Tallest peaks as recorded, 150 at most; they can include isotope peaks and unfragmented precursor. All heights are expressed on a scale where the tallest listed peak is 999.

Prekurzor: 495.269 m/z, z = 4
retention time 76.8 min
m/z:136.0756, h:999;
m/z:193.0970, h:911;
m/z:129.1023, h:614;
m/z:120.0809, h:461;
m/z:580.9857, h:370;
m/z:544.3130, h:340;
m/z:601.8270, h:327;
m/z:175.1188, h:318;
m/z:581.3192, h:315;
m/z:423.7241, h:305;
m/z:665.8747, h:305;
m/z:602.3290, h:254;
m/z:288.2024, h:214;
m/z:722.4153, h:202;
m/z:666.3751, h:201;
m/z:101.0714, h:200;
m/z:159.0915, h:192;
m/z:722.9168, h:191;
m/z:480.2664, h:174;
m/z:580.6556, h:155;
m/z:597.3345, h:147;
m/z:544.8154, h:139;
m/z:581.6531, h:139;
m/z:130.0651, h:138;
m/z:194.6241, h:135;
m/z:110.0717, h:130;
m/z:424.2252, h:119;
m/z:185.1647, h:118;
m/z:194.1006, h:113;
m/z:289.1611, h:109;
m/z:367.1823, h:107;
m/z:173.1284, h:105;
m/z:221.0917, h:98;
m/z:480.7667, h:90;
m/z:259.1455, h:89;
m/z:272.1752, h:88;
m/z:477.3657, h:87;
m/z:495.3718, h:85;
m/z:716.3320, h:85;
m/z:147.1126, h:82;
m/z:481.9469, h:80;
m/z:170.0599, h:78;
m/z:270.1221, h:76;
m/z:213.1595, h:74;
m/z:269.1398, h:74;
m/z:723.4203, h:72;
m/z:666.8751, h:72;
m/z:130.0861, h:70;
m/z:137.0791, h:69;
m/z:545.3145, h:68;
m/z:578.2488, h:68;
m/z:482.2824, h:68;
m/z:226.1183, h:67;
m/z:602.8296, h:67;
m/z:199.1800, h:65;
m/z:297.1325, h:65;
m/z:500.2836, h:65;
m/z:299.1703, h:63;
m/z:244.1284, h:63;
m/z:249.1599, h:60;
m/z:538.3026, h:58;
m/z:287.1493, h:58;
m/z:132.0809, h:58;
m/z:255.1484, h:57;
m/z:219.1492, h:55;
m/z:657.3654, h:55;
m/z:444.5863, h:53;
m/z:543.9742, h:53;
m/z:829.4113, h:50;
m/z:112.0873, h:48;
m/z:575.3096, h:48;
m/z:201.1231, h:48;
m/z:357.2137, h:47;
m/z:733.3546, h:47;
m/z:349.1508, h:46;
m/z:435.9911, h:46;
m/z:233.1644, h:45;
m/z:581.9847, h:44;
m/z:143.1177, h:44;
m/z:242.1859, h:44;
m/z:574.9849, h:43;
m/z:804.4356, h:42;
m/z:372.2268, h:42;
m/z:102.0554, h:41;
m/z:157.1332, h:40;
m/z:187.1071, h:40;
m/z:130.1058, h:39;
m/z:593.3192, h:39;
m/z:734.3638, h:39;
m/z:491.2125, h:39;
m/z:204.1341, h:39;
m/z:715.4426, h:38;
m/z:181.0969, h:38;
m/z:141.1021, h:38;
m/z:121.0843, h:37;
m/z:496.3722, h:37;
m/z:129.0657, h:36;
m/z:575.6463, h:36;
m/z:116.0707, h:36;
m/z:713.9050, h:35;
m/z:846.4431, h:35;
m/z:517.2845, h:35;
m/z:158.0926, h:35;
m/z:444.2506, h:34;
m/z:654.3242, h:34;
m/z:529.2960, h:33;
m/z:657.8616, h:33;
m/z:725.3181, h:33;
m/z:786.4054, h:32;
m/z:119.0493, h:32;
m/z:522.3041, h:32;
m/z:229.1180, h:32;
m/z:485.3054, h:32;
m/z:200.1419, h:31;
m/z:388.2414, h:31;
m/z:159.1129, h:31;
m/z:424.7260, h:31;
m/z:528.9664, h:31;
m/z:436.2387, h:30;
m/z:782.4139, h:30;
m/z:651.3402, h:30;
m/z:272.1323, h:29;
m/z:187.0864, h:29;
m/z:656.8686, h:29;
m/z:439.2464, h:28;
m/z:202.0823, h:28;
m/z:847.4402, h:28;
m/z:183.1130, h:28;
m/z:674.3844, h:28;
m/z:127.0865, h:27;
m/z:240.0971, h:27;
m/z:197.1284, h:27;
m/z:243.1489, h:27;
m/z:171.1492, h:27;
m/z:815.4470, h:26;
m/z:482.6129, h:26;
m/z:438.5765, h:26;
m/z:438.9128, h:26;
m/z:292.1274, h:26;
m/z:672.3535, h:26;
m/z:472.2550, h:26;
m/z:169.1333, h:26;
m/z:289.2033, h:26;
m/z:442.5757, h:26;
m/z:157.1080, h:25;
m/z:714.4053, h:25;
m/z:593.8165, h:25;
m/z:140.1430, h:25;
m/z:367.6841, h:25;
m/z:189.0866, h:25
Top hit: GYQWLKDKILSEEGRR
Confidence: very high
PTMs: none
Formula: C88H140N26O26
Explained intensity: 56%
Bond coverage: 12 of 15
Protein: Voltage-gated potassium channel subunit beta-2 (KCNAB2, Q13303)
Observed mass: 1977.047 Da
Ion assignments:
  175.1188 y1+
  388.2414 y3+
  194.6241 y3++
  130.0861 y3+++
  517.2845 y4+
  259.1455 y4++
  733.3546 y6+
  367.1823 y6++
  846.4431 y7+
  423.7241 y7++
  480.2664 y8++
  544.3130 y9++
  601.8270 y10++
  665.8747 y11++
  444.2506 y11+++
  722.4153 y12++
  481.9469 y12+++
  543.9742 y13+++
  221.0917 b2+
  349.1508 b3+
  157.1080 y1-H2O+
  158.0926 y1-NH3+
  716.3320 y6-NH3+
  829.4113 y7-NH3+
  593.3192 y10-NH3++
  656.8686 y11-H2O++
  657.3654 y11-NH3++
  713.9050 y12-NH3++
  193.0970 a2+
  173.1284 int(LS-CO)
  183.1130 int(LS-H2O)
  201.1231 int(LS)
  242.1859 int(LK)
  244.1284 int(KD)
  292.1274 int(YQ)
  357.2137 int(LKD)
  372.2268 int(KDK)
  485.3054 int(LKDK)
  101.0714 immonium Q
  102.0554 immonium E
  112.0873 immonium R-NH3
  136.0756 immonium Y
  159.0915 immonium W
  137.0791 immonium Y iso1
  194.1006 a2+ iso1
  367.6841 y6++ iso1
  424.2252 y7++ iso1
  424.7260 y7++ iso2
  444.5863 y11+++ iso1
  480.7667 y8++ iso1
  482.2824 y12+++ iso1
  482.6129 y12+++ iso2
  544.8154 y9++ iso1
  545.3145 y9++ iso2
  593.8165 y10-NH3++ iso1
  602.3290 y10++ iso1
  602.8296 y10++ iso2
  657.8616 y11-NH3++ iso1
  666.3751 y11++ iso1
  666.8751 y11++ iso2
  714.4053 y12-NH3++ iso1
  722.9168 y12++ iso1
  723.4203 y12++ iso2
  734.3638 y6+ iso1
  847.4402 y7+ iso1

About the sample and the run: The sample under study is from Homo sapiens. Experimental condition: material: peripheral blood mononuclear cells; treatment: inflammatory stimulation; extract: nuclear proteins; method: Q Exactive LC-MS/MS. The proteins underwent trypsin digestion. Peptide fragmentation: HCD.